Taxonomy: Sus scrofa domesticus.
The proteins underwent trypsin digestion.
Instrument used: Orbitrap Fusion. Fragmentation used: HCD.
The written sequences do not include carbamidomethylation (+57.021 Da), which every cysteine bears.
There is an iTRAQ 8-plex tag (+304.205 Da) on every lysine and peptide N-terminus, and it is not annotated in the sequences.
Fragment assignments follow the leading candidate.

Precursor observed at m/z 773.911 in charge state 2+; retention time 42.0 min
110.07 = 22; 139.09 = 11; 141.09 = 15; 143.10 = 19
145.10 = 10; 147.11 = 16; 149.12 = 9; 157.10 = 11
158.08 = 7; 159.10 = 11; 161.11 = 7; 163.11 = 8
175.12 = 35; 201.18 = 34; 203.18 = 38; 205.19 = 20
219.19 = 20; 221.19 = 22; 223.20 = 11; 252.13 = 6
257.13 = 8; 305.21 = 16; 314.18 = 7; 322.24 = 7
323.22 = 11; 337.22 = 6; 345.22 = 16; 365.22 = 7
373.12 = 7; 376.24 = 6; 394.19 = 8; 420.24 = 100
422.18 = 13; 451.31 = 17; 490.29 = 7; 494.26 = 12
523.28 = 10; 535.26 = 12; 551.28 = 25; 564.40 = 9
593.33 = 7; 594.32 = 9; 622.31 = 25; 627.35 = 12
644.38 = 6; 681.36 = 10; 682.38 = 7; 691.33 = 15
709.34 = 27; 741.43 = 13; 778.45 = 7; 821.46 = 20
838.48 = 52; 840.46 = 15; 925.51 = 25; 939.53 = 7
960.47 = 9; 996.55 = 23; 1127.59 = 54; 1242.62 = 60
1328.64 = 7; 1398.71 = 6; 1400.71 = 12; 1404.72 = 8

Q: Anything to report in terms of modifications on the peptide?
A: No modifications to list.

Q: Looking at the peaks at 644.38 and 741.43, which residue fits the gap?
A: Here the gap is 97.05, a match for proline (P) with its residue mass of 97.05.

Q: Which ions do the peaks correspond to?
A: 175.12: y1, 252.13: internal PPG, 314.18: y6-NH3++, 345.22: y3, 365.22: internal PPGI, 420.24: b1, 494.26: internal PPGIE, 523.28: a2, 551.28: b2, 593.33: internal PPGIEV, 594.32: a3, 622.31: b3, 627.35: y6-NH3, 644.38: y6, 681.36: a4, 691.33: b4-H2O, 709.34: b4, 741.43: y7, 821.46: y8-NH3, 838.48: y8, 925.51: y9, 960.47: b7, 996.55: y10, 1127.59: y11

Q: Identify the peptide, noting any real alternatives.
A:
1. DMASPPGIEVAR (confidence 0.99)

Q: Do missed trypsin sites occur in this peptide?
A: No site was missed.

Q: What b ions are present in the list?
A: b1, b2, b3, b4 and b7.

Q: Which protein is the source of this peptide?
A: Microtubule-associated protein (A0A480TI18), residues 466 to 477 (not unique: other genes encoding it, 7).